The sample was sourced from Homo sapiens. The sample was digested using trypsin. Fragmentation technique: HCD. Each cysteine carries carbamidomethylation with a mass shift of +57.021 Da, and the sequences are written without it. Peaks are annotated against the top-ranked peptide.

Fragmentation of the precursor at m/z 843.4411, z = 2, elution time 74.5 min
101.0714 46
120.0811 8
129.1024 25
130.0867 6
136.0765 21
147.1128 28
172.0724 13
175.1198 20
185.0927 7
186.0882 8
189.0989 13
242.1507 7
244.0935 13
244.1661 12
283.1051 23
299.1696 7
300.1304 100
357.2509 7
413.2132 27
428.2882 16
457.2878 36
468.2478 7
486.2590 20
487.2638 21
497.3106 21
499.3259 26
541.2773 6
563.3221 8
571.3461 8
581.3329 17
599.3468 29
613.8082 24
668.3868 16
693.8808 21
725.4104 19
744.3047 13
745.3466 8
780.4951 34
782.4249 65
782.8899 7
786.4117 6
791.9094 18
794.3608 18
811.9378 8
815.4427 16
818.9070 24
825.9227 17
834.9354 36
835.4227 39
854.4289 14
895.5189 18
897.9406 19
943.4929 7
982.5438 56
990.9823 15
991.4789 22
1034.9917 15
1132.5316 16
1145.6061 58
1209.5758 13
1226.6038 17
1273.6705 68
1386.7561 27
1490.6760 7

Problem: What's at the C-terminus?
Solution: Lysine [K].

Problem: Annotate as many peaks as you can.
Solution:
| m/z | ion |
|---|---|
| 147.1128 | y1 +K |
| 457.2878 | y4 +PGR |
| 668.3868 | y6 +PN |
| 725.4104 | y7 +G |
| 782.4249 | y8 +G |
| 895.5189 | y9 +I |
| 982.5438 | y10 +S |
| 1145.6061 | y11 +Y |
| 1273.6705 | y12 +Q |
| 1386.7561 | y13 +I |
| 693.8808 | y13²⁺ |
| 786.4117 | y15²⁺ +GQ |
| 172.0724 | b2 +NG |
| 300.1304 | b3 +Q |
| 413.2132 | b4 +I |
| 541.2773 | b5 +Q |
| 129.1024 | y1-H2O |
| 130.0867 | y1-NH3 |
| 283.1051 | b3-NH3 |
| 834.9354 | parent-NH3²⁺ |
| 186.0882 | int(GQ) |
| 242.1507 | int(QI) |
| 299.1696 | int(GQI) |
| 101.0714 | Imm-Q |
| 136.0765 | Imm-Y |

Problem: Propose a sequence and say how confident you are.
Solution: NGQIQYSIGGPNPGRK
Certainty: very high, 99%